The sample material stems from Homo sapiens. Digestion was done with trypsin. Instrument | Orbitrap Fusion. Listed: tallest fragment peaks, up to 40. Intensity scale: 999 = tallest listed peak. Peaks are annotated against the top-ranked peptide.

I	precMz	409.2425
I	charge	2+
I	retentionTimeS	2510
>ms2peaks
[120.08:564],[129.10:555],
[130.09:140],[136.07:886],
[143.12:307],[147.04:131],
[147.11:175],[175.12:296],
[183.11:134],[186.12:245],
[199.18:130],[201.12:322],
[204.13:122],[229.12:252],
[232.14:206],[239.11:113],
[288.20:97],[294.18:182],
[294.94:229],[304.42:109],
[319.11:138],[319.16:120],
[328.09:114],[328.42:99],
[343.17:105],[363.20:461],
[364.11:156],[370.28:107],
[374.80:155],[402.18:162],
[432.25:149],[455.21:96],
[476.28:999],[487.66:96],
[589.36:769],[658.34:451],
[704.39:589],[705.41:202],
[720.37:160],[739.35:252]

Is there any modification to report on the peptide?
None to report.

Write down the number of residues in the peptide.
Residues: 7.

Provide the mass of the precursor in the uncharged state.
Taking the proton mass 1.00728 off the m/z and then multiplying by 2 gives 816.470 Da.

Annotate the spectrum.
y1+ +R 175.12; y3+ +TS 363.20; y4+ +I 476.28; y5+ +I 589.36; y6+ +D 704.39; b2+ +LD 229.12; a2+ 201.12

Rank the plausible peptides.
#1 LDIITSR - 0.85
#2 IDLTSLR - 0.10
Different peptides fit this precursor.